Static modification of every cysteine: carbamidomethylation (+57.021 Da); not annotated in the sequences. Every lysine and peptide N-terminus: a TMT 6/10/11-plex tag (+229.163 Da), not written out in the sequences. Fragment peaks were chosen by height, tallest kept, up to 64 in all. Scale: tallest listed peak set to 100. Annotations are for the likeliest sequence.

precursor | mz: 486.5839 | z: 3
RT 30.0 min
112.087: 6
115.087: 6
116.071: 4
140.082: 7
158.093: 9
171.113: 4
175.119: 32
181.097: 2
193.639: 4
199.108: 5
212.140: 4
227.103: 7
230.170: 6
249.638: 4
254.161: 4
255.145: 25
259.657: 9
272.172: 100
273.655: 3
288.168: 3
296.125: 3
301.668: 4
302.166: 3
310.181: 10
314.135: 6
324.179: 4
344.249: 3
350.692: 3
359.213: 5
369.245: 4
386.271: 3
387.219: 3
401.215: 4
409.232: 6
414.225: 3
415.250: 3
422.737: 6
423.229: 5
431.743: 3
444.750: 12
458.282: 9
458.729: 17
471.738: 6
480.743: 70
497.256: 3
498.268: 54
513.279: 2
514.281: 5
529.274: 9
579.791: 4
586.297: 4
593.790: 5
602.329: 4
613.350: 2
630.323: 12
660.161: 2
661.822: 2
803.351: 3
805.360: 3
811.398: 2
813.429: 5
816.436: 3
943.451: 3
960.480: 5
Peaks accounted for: {"immonium R-NH3": 112.09, "y1-NH3": 158.09, "int TP-CO": 171.11, "y1": 175.12, "int TP-H2O": 181.10, "b1 2+": 193.64, "int TP": 199.11, "int PE": 227.10, "intact tag": 230.17, "y4 2+": 249.64, "y2-H2O": 254.16, "y2-NH3": 255.15, "y2": 272.17, "b2 2+": 273.66, "int PTD-H2O": 296.13, "int PTD": 314.14, "b3 2+": 324.18, "b1": 386.27, "y3": 401.22, "b5-H2O 2+": 414.23, "b5 2+": 423.23, "b6-H2O 2+": 471.74, "b6 2+": 480.74, "y4": 498.27, "b7 2+": 529.27, "b8 2+": 593.79, "b3-NH3": 630.32, "y7": 811.40, "b6-NH3": 943.45, "b6": 960.48}
Proposed sequence: RCTPTDPEPR
Reliability: 99%
Modified residues: only the fixed ones | Elemental formula: C57[13C]4H101N18[15N]O20S | Matched intensity: 71% | Cleavages seen: 8 of 9 | From protein: Alpha-1-syntrophin (Snta1, Q61234) | Residues: 219-228 | Species: Mus musculus | Precursor neutral mass: 1456.730 Da | Residues whose order the peaks leave open: P4-T5

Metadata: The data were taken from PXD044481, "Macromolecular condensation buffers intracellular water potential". This one is from Mus musculus. Experimental condition: material: primary lung fibroblasts; tmt channels: control, hypoosmotic, hyperosmotic, low temperature, high temperature (duplicates) mixed in one run. Enzyme: trypsin. MS instrument: Q Exactive | fragmentation: HCD.